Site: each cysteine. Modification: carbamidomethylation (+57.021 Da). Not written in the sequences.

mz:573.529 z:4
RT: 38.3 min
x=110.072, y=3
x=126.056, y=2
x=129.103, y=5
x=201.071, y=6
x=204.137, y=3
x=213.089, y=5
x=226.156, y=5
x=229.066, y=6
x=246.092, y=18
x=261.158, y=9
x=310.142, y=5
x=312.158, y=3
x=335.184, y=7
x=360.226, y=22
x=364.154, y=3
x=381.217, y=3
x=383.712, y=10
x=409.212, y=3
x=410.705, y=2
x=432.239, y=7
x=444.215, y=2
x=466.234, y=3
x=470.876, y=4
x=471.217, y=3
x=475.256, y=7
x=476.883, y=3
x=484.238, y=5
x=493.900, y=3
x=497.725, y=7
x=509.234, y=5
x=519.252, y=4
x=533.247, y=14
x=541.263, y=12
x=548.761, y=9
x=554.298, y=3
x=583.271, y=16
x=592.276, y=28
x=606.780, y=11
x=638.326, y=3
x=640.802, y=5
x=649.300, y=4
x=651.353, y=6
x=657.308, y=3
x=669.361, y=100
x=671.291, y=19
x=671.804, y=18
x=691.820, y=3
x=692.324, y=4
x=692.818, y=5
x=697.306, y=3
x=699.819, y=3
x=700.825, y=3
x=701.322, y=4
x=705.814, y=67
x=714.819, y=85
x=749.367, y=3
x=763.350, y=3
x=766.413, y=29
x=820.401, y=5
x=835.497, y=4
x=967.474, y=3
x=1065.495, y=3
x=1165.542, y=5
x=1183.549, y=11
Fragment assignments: 669.361 -> y_7, 714.819 -> b_12++, 705.814 -> b_12-H2O++, 766.413 -> y_8, 360.226 -> y_4, 246.092 -> b_2, 533.247 -> b_9++, 606.780 -> b_10++, 383.712 -> y_8++, 261.158 -> y_3, 497.725 -> b_8++, 335.184 -> y_7++, 475.256 -> y_5, 432.239 -> y_9++, 651.353 -> y_7-H2O, 229.066 -> b_2-NH3, 213.089 -> internal PD, 226.156 -> internal PK, 509.234 -> b_13+++, 129.103 -> y_1-H2O, 310.142 -> internal PPD, 364.154 -> internal FES, 749.367 -> internal PKQEEH, 204.137 -> y_2, 409.212 -> internal PPDV, 554.298 -> y_6-H2O, 1065.495 -> b_9, 466.234 -> internal PPDVG, 476.883 -> b_12+++, 312.158 -> internal PDV, 110.072 -> immonium H, 763.350 -> b_13++
Putative IDs:
#1 MNPKQEEHAFESPPPPDVGGK | confident
Modified residues: none; Calculated mass: 2290.0688 Da

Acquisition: The sample originates from Homo sapiens. The digesting enzyme was trypsin. Fragmentation: HCD.